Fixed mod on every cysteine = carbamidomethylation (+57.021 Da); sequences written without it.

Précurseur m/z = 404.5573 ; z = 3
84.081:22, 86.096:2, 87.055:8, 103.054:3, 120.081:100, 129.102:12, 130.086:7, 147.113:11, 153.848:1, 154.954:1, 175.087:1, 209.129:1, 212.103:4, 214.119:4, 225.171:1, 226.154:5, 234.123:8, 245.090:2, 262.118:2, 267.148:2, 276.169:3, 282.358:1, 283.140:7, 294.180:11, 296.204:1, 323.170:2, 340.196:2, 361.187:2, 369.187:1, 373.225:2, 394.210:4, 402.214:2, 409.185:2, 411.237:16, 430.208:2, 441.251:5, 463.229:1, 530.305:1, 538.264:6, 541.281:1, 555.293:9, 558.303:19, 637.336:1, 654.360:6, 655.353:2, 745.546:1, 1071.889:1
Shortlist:
1. KPNAFVNFFK	confident
Modifications: none
Formula: C60H86N14O13
Calculated monoisotopic mass: 1210.6499 Da
Precursor error: +0.2 ppm
Share of listed intensity explained: 91%
Bonds covered: 8 of 9
Order not shown by the fragments: K1-P2
Assigned peaks: {"immonium K-17": 84.08, "immonium N": 87.06, "immonium F": 120.08, "y1-18": 129.10, "y1-17": 130.09, "y1": 147.11, "b2-17": 209.13, "int(PN)": 212.10, "int(VN)": 214.12, "b2": 226.15, "int(NF-28)": 234.12, "int(NF)": 262.12, "y2-18": 276.17, "int(PNA)": 283.14, "y2": 294.18, "b3-17": 323.17, "b3": 340.20, "int(FVN)": 361.19, "b4-17": 394.21, "int(NFF)": 409.19, "b4": 411.24, "int(PNAF)": 430.21, "y3": 441.25, "a5": 530.31, "y4-17": 538.26, "b5-17": 541.28, "y4": 555.29, "b5": 558.30, "y5-17": 637.34, "y5": 654.36}

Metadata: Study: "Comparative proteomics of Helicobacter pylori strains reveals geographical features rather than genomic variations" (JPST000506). The proteins were cleaved with trypsin.